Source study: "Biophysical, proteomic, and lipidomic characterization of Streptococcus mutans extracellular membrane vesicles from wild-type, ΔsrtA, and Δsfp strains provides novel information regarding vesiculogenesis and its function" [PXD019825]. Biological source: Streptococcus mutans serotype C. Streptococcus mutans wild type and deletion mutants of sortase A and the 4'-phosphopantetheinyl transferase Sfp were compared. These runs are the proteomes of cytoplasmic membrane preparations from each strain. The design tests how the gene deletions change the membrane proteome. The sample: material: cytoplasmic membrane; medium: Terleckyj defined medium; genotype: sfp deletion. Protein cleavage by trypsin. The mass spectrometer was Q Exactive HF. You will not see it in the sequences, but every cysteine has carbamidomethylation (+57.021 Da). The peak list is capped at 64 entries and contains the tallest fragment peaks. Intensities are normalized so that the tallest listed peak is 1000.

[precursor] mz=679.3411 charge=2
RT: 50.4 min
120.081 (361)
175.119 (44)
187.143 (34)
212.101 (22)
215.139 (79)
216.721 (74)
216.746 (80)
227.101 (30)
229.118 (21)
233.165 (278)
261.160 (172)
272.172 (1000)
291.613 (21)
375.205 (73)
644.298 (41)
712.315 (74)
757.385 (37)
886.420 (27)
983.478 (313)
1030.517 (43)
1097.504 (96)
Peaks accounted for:
mz,ion
120.081,imm F
175.119,y1
212.101,internal-NP
227.101,internal-PE
233.165,a2
261.160,b2
272.172,y2
375.205,b3
644.298,y5
712.315,internal-PEIEQD
757.385,y6
886.420,y7
983.478,y8
Call: FLNPEIEQDPR
Estimated probability: 99%
Formula: C60H92N16O20
Share of listed intensity explained: 85%
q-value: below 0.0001
Protein match: Dipeptidase (IGS65_001815, A0AAX1K648)
Residues: 252-262
Species: Streptococcus mutans
Precursor neutral mass: 1356.668 Da